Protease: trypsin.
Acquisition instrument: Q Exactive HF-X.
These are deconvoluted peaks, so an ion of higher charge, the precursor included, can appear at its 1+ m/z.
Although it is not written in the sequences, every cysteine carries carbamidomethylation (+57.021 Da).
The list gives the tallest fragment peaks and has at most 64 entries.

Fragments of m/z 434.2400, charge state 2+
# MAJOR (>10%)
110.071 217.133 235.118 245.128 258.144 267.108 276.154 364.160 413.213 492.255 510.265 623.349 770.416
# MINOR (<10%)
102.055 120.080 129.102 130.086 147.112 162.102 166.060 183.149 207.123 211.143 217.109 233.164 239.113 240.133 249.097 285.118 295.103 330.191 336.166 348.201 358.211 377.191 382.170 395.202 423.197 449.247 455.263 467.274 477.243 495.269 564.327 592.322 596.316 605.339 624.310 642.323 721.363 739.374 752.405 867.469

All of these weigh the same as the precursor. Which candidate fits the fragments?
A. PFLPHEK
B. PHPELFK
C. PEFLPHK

Option A: PFLPHEK. Matched ions (b and y): 11 for A, 4 for B and 3 for C.

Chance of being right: 99%
Assignments: 147.112 y1, 276.154 y2, 413.213 y3, 510.265 y4, 623.349 y5, 770.416 y6, 245.128 b2, 358.211 b3, 455.263 b4, 592.322 b5, 721.363 b6, 129.102 y1-H2O, 130.086 y1-NH3, 258.144 y2-H2O, 395.202 y3-H2O, 492.255 y4-H2O, 605.339 y5-H2O, 752.405 y6-H2O, 217.133 a2, 564.327 a5, 867.469 parent, 183.149 int LP-CO, 207.123 int PH-CO, 211.143 int LP, 235.118 int PH, 239.113 int HE-CO, 249.097 int HE-H2O, 267.108 int HE, 348.201 int LPH, 364.160 int PHE, 477.243 int LPHE, 495.269 int FLPH, 102.055 immonium E, 110.071 immonium H, 120.080 immonium F